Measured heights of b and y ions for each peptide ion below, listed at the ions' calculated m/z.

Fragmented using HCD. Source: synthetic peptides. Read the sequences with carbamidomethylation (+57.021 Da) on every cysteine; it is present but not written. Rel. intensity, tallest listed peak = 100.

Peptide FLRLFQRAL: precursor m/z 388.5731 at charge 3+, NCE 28
132.102/1 "y1"
209.134/1 "b3^2"
359.240/4 "y3"
417.261/5 "b3"
452.280/45 "y7^2"
481.290/3 "b7^2"
487.299/12 "y4"
508.822/100 "y8^2"
530.345/3 "b4"
634.367/4 "y5"
747.451/2 "y6"

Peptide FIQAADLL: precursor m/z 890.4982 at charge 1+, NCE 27
245.186/4 "y2"
261.160/28 "b2"
389.218/98 "b3"
460.255/55 "b4"
502.287/7 "y5"
531.293/36 "b5"
630.346/19 "y6"
646.320/100 "b6"
759.404/45 "b7"

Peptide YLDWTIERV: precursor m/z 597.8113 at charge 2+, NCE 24
274.187/4 "y2"
277.155/33 "b2"
392.182/27 "b3"
402.224/1 "y6^2"
403.230/7 "y3"
459.738/2 "y7^2"
516.314/15 "y4"
539.272/7 "b8^2"
578.261/5 "b4"
617.362/38 "y5"
679.309/3 "b5"
803.441/28 "y6"
918.468/100 "y7"
1031.552/10 "y8"

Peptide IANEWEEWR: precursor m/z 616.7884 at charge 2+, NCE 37
175.119/43 "y1"
185.128/48 "b2"
299.171/16 "b3"
361.198/100 "y2"
428.214/5 "b4"
490.241/42 "y3"
619.283/67 "y4"
805.363/98 "y5"
934.405/35 "y6"
1048.448/67 "y7"
1119.485/57 "y8"